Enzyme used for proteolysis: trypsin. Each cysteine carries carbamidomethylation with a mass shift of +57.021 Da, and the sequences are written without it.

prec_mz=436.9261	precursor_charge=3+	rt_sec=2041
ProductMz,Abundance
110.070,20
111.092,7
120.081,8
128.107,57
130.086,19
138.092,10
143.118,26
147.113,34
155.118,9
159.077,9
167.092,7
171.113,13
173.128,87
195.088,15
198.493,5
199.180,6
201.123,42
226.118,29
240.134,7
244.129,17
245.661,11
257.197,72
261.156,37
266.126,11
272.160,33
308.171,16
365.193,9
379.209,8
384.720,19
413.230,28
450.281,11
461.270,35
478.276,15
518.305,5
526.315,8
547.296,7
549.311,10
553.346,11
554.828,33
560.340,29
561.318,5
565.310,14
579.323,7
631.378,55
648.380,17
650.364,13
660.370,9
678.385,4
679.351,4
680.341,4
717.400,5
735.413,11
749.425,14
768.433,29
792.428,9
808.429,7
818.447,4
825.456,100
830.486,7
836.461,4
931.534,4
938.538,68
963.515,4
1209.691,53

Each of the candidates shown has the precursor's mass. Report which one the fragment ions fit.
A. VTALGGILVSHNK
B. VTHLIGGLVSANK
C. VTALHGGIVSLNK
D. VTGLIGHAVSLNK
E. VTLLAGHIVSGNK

Final answer: D, VTGLIGHAVSLNK.

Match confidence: 99%
Peaks accounted for: 110.070: H immonium | 130.086: y1-NH3 | 143.118: internal-GL-CO | 147.113: y1 | 159.077: internal-TG | 167.092: internal-GH-CO | 171.113: internal-GL | 173.128: a2 | 195.088: internal-GH | 201.123: b2 | 240.134: b3-H2O | 244.129: y2-NH3 | 261.156: y2 | 266.126: internal-GHA | 272.160: y5-NH3^2 | 308.171: internal-IGH | 365.193: internal-GHAV | 379.209: internal-IGHA | 384.720: y7^2 | 413.230: y8^2 | 461.270: y4 | 526.315: y10^2 | 554.828: y11^2 | 560.340: y5 | 631.378: y6 | 678.385: b7 | 749.425: b8 | 768.433: y7 | 808.429: y8-NH3 | 825.456: y8 | 830.486: b9-H2O | 938.538: y9 | 1209.691: y12